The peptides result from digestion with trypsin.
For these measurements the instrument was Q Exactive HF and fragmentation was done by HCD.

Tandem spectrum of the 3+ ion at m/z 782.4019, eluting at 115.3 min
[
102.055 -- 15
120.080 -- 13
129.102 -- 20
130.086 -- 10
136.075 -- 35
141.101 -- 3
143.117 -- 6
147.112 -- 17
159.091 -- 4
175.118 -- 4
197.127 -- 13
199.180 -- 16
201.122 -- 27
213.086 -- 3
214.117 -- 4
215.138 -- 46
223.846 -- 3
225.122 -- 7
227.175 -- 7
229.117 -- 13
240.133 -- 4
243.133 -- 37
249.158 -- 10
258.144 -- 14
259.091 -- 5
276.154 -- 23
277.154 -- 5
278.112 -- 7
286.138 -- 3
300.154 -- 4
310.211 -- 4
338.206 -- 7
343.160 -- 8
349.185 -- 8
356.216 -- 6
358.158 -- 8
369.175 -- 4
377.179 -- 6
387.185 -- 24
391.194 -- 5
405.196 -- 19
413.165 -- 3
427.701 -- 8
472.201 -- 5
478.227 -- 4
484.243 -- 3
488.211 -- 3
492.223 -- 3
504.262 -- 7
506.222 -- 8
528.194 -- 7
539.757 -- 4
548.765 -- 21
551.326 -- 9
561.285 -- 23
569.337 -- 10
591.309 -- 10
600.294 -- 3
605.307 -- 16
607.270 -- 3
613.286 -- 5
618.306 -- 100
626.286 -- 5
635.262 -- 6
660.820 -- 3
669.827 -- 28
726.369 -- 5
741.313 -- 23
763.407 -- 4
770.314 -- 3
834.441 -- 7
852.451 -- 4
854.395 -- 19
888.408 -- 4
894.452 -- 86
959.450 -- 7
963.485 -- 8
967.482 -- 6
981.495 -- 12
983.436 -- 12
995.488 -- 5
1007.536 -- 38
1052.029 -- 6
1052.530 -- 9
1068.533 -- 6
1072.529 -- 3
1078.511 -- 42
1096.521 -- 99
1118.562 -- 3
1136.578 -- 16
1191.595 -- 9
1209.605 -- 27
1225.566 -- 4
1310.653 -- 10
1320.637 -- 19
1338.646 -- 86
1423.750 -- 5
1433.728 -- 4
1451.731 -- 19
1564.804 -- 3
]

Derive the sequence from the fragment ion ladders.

Taking the precursor at m/z 782.4019 with its charge of 3+, we get a neutral mass of 2344.184 Da.

y-ion ladder, read starting at the C-terminus, from H2O plus a proton (19.018):
y1 147.112: +128.094 = K
y2 276.154: +129.042 = E
y3 405.196: +129.042 = E
y4 504.262: +99.066 = V
y5 561.285: +57.023 = G
y6 618.306: +57.021 = G
y8 894.452: +276.146 = a mass that would fit L/I + Y
y9 1007.536: +113.084 = L/I
y10 1136.578: +129.042 = E
Spacing between the final y ion and MH+: 1208.61 = a stretch that the mass alone does not identify

In the b series, reading runs from the N-terminus and begins at a proton (1.007):
b2 243.133: +242.126 = a mass that would fit E + L/I, or K + N
b3 356.216: +113.083 = L/I
b5 569.337: +213.121 = a mass that would fit G + R, or N + V
b 852.451: +283.114 = a mass that would fit P + W
b 981.495: +129.044 = E
b 1096.521: +115.026 = D
b 1209.605: +113.084 = L/I
b 1338.646: +129.041 = E
b 1451.731: +113.085 = L/I
b 1564.804: +113.073 = L/I

From b 1564.804, y 618.306 and the neutral mass: 163.09 = Y

Combined: {242.126}L{213.121}{283.114}EDLELLYGGVEEK. These steps give only the mass of each gap. I and L are not distinguished.

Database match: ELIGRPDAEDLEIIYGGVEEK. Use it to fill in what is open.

EL weighs 242.127, for the gap of 242.126.
GR weighs 213.123, for the gap of 213.121.
PDA weighs 283.117, for the gap of 283.114.
The peptide's calculated mass is 2344.180 Da.

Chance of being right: 99%
Ion assignments: 102.06 -> a1, 129.10 -> y1-18, 130.09 -> y1-17, 136.08 -> imm Y, 147.11 -> y1, 199.18 -> internal-LI-28, 201.12 -> internal-DL-28, 213.09 -> internal-PD, 214.12 -> internal-GGV, 215.14 -> a2, 225.12 -> b2-18, 227.18 -> internal-LI, 229.12 -> internal-DL, 243.13 -> b2, 249.16 -> internal-IY-28, 258.14 -> y2-18, 259.09 -> internal-EE, 276.15 -> y2, 277.15 -> internal-IY, 278.11 -> internal-YGG, 286.14 -> internal-GVE, 338.21 -> b3-18, 343.16 -> internal-GGVE, 356.22 -> b3, 358.16 -> internal-EDL, 377.18 -> internal-YGGV, 387.19 -> y3-18, 391.19 -> internal-IYGG, 405.20 -> y3, 413.17 -> internal-PDAE, 504.26 -> y4, 528.19 -> internal-PDAED, 539.76 -> b10-18^2+, 548.77 -> b10^2+, 551.33 -> b5-18, 561.29 -> y5, 569.34 -> b5, 600.29 -> y6-18, 605.31 -> b11^2+, 618.31 -> y6, 660.82 -> b12-18^2+, 669.83 -> b12^2+, 726.37 -> b13^2+, 763.41 -> b7-18, 834.44 -> b8-18, 852.45 -> b8, 894.45 -> y8, 963.49 -> b9-18, 981.50 -> b9, 995.49 -> y18^2+, 1007.54 -> y9, 1052.03 -> y19^2+, 1052.53 -> y19^2+ isotope, 1068.53 -> a10, 1078.51 -> b10-18, 1096.52 -> b10, 1118.56 -> y10-18, 1136.58 -> y10, 1191.60 -> b11-18, 1209.61 -> b11, 1310.65 -> a12, 1320.64 -> b12-18, 1338.65 -> b12, 1433.73 -> b13-18, 1451.73 -> b13, 1564.80 -> b14